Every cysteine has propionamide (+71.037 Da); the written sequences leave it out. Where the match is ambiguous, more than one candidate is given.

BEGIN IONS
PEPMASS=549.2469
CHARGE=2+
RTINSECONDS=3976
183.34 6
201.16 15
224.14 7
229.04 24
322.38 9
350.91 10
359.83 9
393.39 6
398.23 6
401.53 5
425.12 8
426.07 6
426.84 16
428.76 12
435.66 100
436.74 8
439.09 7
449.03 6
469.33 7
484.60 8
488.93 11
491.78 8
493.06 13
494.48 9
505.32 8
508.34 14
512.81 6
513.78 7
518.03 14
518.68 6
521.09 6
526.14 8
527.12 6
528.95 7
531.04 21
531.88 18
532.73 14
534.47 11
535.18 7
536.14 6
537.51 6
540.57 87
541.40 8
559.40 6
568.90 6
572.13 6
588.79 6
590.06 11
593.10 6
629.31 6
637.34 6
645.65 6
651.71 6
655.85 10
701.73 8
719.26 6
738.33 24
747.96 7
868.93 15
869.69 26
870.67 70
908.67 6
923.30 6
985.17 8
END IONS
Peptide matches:
#1 DIMTEDAFR	0.99
Modifications: none | Molecular formula: C46H72N12O17S | Theoretical neutral mass: 1096.4859 Da | Precursor mass error: -6.1 ppm | Intensity explained: 38% | Protein: Dihydroxy-acid dehydratase (ilvD, A0A4P9C8D8) | Measured neutral mass: 1096.479 Da | Order taken from the database: D6-A7
Ions assigned:
a2: 201.16
b2: 229.04
y2: 322.38
y7²⁺: 435.66
y8²⁺: 491.78
y4: 508.34
parent-H2O²⁺: 540.57
b5-H2O: 572.13
b5: 590.06
y5: 637.34
y6: 738.33
b8: 923.30

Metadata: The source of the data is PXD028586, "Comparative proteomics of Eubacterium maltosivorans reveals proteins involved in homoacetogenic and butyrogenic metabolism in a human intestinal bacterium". Species of origin: Eubacterium maltosivorans. Eubacterium maltosivorans, a human intestinal acetogen, was grown on lactate plus acetate, on H2/CO2, or on glucose to find proteins involved in lactate use and in the Wood-Ljungdahl pathway. Cell proteomes from each growth condition (three biological replicates each) were compared. Experimental condition: material: cells; time: late exponential phase. Proteins were cut into peptides with trypsin. Fragmentation by CID; spectra measured on LTQ Orbitrap. Expect fragment mass errors of up to 0.5 m/z.